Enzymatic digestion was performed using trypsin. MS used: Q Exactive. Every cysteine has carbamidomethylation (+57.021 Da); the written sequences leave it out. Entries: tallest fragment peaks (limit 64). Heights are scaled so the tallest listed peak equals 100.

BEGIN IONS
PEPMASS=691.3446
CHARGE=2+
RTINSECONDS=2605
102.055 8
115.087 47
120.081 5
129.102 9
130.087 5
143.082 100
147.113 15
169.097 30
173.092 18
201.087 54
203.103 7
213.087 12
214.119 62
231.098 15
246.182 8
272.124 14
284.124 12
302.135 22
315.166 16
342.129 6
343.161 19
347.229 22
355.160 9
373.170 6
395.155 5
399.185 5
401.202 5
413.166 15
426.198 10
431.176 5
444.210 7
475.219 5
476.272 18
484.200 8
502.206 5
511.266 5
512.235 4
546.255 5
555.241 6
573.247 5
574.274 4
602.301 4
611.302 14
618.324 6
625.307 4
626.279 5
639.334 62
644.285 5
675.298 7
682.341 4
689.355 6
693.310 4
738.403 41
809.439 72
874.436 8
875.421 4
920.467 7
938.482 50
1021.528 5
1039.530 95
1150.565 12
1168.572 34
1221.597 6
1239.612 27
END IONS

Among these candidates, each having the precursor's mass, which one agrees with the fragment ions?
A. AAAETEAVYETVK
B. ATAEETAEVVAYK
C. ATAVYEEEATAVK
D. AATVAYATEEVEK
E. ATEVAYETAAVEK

A; AAAETEAVYETVK. Ion matches (b and y): 17 for A, 4 for B, 3 for C, 3 for D and 4 for E.

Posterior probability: 0.99
Peak annotations: 102.055 = imm(E); 115.087 = a2; 129.102 = y1-H2O; 130.087 = y1-NH3; 143.082 = b2; 147.113 = y1; 173.092 = internal AE-CO; 201.087 = internal AE; 203.103 = internal ET-CO; 213.087 = internal ET-H2O; 214.119 = b3; 231.098 = internal ET; 246.182 = y2; 272.124 = internal AAE; 284.124 = internal AET-H2O; 302.135 = internal AET; 315.166 = a4; 343.161 = b4; 347.229 = y3; 373.170 = internal AAET; 401.202 = internal TEAV; 426.198 = b5-H2O; 431.176 = internal AETE; 444.210 = b5; 476.272 = y4; 511.266 = y9-H2O++; 555.241 = b6-H2O; 573.247 = b6; 611.302 = y11-H2O++; 626.279 = b7-H2O; 639.334 = y5; 644.285 = b7; 682.341 = parent-H2O++; 738.403 = y6; 809.439 = y7; 920.467 = y8-H2O; 938.482 = y8; 1021.528 = y9-H2O; 1039.530 = y9; 1150.565 = y10-H2O; 1168.572 = y10; 1221.597 = y11-H2O; 1239.612 = y11